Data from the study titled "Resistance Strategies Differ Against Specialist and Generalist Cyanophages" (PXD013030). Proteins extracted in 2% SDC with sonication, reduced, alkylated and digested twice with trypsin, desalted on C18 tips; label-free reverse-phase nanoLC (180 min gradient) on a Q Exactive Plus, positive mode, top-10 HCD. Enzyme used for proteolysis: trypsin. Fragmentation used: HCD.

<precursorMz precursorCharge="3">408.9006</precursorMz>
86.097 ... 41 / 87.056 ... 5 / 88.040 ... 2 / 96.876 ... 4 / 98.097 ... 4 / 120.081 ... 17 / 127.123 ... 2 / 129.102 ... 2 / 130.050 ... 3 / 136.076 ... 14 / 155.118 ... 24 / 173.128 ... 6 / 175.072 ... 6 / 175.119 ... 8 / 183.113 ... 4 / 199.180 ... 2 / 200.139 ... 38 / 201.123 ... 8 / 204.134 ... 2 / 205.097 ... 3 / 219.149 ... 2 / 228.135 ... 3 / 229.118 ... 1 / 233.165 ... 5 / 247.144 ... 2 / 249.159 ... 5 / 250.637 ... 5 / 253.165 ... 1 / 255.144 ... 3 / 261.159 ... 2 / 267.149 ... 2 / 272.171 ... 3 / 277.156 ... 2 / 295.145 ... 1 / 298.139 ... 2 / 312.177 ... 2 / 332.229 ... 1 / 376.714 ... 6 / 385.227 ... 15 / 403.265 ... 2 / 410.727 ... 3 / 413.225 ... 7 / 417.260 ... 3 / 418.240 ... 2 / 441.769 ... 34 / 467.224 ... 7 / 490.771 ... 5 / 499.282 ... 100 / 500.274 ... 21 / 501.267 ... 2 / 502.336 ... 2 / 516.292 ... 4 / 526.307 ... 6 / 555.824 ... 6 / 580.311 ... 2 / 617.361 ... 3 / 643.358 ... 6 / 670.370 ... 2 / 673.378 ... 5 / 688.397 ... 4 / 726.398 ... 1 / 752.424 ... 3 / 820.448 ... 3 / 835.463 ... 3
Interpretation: NIDLPRPFPR 99%
Modifications: none
Calculated monoisotopic mass: 1223.6775 Da
Precursor error: +2.0 ppm
Intensity explained: 61%
Cleavages seen: 7 of 9
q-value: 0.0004
Precursor neutral mass: 1223.680 Da
Ion assignments:
86.097 ... 41 L/I immonium / 87.056 ... 5 a1 / 88.040 ... 2 D immonium / 96.876 ... 4 unknown / 98.097 ... 4 unknown / 120.081 ... 17 F immonium / 127.123 ... 2 unknown / 129.102 ... 2 unknown / 130.050 ... 3 unknown / 136.076 ... 14 unknown / 155.118 ... 24 unknown / 173.128 ... 6 unknown / 175.072 ... 6 unknown / 175.119 ... 8 y1 / 183.113 ... 4 unknown / 199.180 ... 2 unknown / 200.139 ... 38 a2 / 201.123 ... 8 internal ID-CO / 204.134 ... 2 unknown / 205.097 ... 3 unknown / 219.149 ... 2 unknown / 228.135 ... 3 b2 / 229.118 ... 1 internal ID / 233.165 ... 5 unknown / 247.144 ... 2 unknown / 249.159 ... 5 unknown / 250.637 ... 5 unknown / 253.165 ... 1 unknown / 255.144 ... 3 y2-NH3 / 261.159 ... 2 unknown / 267.149 ... 2 unknown / 272.171 ... 3 y2 / 277.156 ... 2 unknown / 295.145 ... 1 unknown / 298.139 ... 2 unknown / 312.177 ... 2 unknown / 332.229 ... 1 unknown / 376.714 ... 6 y6-NH3(2+) / 385.227 ... 15 y6(2+) / 403.265 ... 2 unknown / 410.727 ... 3 unknown / 413.225 ... 7 unknown / 417.260 ... 3 unknown / 418.240 ... 2 unknown / 441.769 ... 34 y7(2+) / 467.224 ... 7 unknown / 490.771 ... 5 y8-NH3(2+) / 499.282 ... 100 y8(2+) / 500.274 ... 21 unknown / 501.267 ... 2 unknown / 502.336 ... 2 unknown / 516.292 ... 4 y4 / 526.307 ... 6 unknown / 555.824 ... 6 y9(2+) / 580.311 ... 2 unknown / 617.361 ... 3 unknown / 643.358 ... 6 unknown / 670.370 ... 2 unknown / 673.378 ... 5 unknown / 688.397 ... 4 unknown / 726.398 ... 1 unknown / 752.424 ... 3 y6-NH3 / 820.448 ... 3 unknown / 835.463 ... 3 unknown
Another precursor seems to contribute: LRFPEIYER, charge 3, m/z 408.22; its peaks: 417.260 = b3 | 467.224 = y3 | 580.311 = y4 | 643.358 = b5